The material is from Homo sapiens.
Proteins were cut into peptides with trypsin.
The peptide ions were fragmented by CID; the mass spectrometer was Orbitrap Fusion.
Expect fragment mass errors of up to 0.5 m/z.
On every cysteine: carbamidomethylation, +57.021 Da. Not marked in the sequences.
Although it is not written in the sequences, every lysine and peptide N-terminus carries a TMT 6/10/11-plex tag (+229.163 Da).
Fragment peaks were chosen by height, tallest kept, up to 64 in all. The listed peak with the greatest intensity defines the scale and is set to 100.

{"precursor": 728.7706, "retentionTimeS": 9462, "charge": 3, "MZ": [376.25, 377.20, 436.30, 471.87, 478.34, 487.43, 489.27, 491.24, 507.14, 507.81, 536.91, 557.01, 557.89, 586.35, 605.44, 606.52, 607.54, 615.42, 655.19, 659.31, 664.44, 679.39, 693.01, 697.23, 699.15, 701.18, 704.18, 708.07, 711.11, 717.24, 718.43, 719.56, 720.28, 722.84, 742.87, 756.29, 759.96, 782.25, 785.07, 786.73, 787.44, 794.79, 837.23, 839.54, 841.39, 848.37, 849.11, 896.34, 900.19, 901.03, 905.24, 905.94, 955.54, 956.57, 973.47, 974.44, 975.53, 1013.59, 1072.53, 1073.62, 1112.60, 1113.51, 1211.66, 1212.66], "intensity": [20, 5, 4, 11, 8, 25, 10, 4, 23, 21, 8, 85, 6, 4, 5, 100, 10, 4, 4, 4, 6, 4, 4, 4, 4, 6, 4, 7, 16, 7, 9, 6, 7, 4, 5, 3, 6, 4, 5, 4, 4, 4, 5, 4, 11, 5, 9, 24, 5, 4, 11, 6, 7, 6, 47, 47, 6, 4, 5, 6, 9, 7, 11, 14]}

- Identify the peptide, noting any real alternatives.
  1. ELQSLAAAVVPSAQTLK - 99%

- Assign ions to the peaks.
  {"376.25": "y1", "377.20": "y1 iso1", "471.87": "b7²⁺", "487.43": "y7²⁺", "489.27": "y2", "507.14": "b8²⁺", "536.91": "y8²⁺", "557.01": "b9²⁺", "586.35": "y9²⁺", "606.52": "b10²⁺", "693.01": "y12²⁺", "718.43": "y4", "905.24": "b16²⁺", "955.54": "y7-H2O", "973.47": "y7", "1013.59": "b8", "1072.53": "y8", "1112.60": "b9", "1113.51": "b9 iso1", "1211.66": "b10"}

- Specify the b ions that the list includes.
  b7, b8, b9, b10 and b16.

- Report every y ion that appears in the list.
  y1, y2, y4, y7, y8, y9 and y12.